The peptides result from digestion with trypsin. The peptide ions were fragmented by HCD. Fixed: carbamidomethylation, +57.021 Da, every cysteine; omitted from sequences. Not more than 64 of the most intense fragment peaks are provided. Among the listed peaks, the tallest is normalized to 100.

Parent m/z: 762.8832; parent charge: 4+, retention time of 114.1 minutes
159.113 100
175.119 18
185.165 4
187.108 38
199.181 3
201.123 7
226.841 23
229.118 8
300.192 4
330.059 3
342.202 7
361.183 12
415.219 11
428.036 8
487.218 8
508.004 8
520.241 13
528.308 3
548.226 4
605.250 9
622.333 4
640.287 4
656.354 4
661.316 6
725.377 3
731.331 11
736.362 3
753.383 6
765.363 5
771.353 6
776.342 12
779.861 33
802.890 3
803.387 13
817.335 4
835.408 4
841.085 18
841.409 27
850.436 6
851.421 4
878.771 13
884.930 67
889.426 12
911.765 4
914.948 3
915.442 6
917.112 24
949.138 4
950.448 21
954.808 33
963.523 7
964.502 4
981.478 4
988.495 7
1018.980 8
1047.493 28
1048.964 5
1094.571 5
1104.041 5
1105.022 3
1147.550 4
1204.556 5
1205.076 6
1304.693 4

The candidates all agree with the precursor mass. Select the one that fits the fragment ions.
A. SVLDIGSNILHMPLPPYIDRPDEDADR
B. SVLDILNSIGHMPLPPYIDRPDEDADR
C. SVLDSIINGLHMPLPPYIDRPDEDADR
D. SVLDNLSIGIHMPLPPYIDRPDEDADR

Candidate B.

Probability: 99%
Interpreted peaks: [(159.113, "a2"), (884.930, "y15^2"), (187.108, "b2"), (954.808, "y25^3"), (779.861, "y13^2"), (1047.493, "y18^2"), (917.112, "y24^3"), (950.448, "y16^2"), (175.119, "y1"), (841.085, "y22^3"), (803.387, "y21^3"), (520.241, "y13^3"), (878.771, "y23^3"), (361.183, "y3"), (415.219, "b4"), (731.331, "y12^2"), (605.250, "y5"), (1018.980, "y17^2"), (229.118, "int(LD)"), (487.218, "y8^2"), (201.123, "int(SI)"), (342.202, "int(LDI)"), (771.353, "y13-NH3^2"), (1104.041, "y19^2"), (1204.556, "y21^2"), (765.363, "y20^3"), (1147.550, "y20^2"), (300.192, "b3"), (817.335, "y7"), (528.308, "b5"), (736.362, "y19^3")]